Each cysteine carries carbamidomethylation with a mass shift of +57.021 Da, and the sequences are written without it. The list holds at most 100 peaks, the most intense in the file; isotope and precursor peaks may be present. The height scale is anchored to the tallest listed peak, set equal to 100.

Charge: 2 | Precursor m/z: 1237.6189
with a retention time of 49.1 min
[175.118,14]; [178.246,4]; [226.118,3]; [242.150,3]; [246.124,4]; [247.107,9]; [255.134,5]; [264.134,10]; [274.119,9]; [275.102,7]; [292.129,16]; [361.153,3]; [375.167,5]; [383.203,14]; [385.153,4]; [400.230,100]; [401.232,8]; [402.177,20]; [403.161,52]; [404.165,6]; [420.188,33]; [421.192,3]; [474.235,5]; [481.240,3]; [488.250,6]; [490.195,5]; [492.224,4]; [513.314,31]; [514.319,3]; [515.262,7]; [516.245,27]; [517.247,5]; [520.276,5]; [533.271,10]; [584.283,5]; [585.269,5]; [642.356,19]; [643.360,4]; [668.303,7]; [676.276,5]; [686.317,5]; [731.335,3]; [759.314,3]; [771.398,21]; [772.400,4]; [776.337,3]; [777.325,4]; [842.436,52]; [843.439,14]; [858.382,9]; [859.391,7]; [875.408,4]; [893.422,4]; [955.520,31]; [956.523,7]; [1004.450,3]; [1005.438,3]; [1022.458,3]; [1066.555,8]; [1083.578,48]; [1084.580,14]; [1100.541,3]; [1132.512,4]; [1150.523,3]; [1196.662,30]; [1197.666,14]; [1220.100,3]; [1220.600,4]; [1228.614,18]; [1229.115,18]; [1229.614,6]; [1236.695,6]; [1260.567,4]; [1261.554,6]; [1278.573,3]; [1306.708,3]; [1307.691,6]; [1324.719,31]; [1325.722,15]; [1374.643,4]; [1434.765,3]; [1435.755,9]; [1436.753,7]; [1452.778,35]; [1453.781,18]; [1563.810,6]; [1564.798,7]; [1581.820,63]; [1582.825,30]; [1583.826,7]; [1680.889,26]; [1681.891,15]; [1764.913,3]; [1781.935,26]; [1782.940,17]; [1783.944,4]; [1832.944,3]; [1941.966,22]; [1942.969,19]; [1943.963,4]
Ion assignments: y1 = 175.12, y3 = 400.23, y4 = 513.31, y5 = 642.36, y6 = 771.40, y7 = 842.44, y8 = 955.52, y9 = 1083.58, y10 = 1196.66, y11 = 1324.72, y12 = 1452.78, y13 = 1581.82, y14 = 1680.89, y15 = 1781.94, y16 = 1941.97, b2 = 292.13, b3 = 420.19, b4 = 533.27, b7 = 893.42, b8 = 1022.46, b9 = 1150.52, b10 = 1278.57, y3-NH3 = 383.20, y9-NH3 = 1066.56, y11-H2O = 1306.71, y11-NH3 = 1307.69, y12-H2O = 1434.77, y12-NH3 = 1435.76, y13-H2O = 1563.81, y13-NH3 = 1564.80, y15-NH3 = 1764.91, b2-H2O = 274.12, b2-NH3 = 275.10, b3-H2O = 402.18, b3-NH3 = 403.16, b4-H2O = 515.26, b4-NH3 = 516.25, b5-NH3 = 676.28, b6-H2O = 776.34, b6-NH3 = 777.33, b7-H2O = 875.41, b8-H2O = 1004.45, b8-NH3 = 1005.44, b9-H2O = 1132.51, b10-H2O = 1260.57, b10-NH3 = 1261.55, b11-NH3 = 1374.64, a2 = 264.13, precursor-H2O²⁺ = 1228.61, int. PQ = 226.12, int. QL = 242.15, int. CTV = 361.15, int. LCT = 375.17, int. LCTV = 474.24, int. CTVE = 490.20, y3 isotope = 401.23, b3-NH3 isotope = 404.17, b3 isotope = 421.19, y4 isotope = 514.32, b4-NH3 isotope = 517.25, y5 isotope = 643.36, y6 isotope = 772.40, y7 isotope = 843.44, y8 isotope = 956.52, y9 isotope = 1084.58, y10 isotope = 1197.67, precursor-H2O²⁺ isotope = 1229.12, precursor-H2O²⁺ 2nd isotope = 1229.61, y11 isotope = 1325.72, y12-NH3 isotope = 1436.75, y12 isotope = 1453.78, y13 isotope = 1582.83, y13 2nd isotope = 1583.83, y14 isotope = 1681.89, y15 isotope = 1782.94, y15 2nd isotope = 1783.94, y16 isotope = 1942.97, y16 2nd isotope = 1943.96
Candidate sequences:
1) QYQLCTVEQQIQIAEEIPQR [confident, 99%]
Formula: C106H172N30O36S; Calculated monoisotopic mass: 2473.2271 Da; Explained intensity: 91%; Observed mass: 2473.223 Da

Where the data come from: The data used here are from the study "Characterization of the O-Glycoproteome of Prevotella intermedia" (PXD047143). The sample was sourced from Prevotella intermedia ATCC 25611 = DSM 20706. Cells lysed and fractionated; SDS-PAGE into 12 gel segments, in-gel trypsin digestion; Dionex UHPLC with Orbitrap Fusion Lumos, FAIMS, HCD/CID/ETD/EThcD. Sample details: strain: ATCC 25611. The proteins had been digested by trypsin. Note that the instrument was Orbitrap Fusion Lumos.